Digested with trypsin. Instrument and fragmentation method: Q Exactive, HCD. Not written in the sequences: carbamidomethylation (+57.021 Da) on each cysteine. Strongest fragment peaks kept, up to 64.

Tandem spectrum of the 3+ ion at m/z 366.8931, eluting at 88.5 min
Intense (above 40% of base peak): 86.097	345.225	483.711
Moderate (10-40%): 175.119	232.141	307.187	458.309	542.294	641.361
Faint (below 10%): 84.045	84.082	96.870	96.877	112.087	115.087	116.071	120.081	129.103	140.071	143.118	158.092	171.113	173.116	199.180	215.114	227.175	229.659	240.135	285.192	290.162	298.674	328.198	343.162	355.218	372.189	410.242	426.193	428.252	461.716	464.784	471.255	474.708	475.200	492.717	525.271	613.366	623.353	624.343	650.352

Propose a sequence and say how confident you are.
GLKENVIIGR (confident, 99%)

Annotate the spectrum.
86.10 L/I immonium | 345.23 y3 | 458.31 y4 | 175.12 y1 | 641.36 b6 | 232.14 y2 | 542.29 b5 | 84.08 K-NH3 immonium | 143.12 a2 | 215.11 y2-NH3 | 158.09 y1-NH3 | 471.26 internal KENV | 343.16 internal ENV | 199.18 internal II-CO | 328.20 y3-NH3 | 525.27 b5-NH3 | 613.37 a6 | 623.35 b6-H2O | 229.66 y4(2+) | 84.05 E-H2O immonium | 171.11 b2 | 464.78 y8(2+) | 112.09 R-NH3 immonium | 428.25 b4 | 372.19 internal KEN | 410.24 b4-H2O | 173.12 y3(2+) | 227.18 internal II

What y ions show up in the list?
y1, y2, y3, y4 and y8.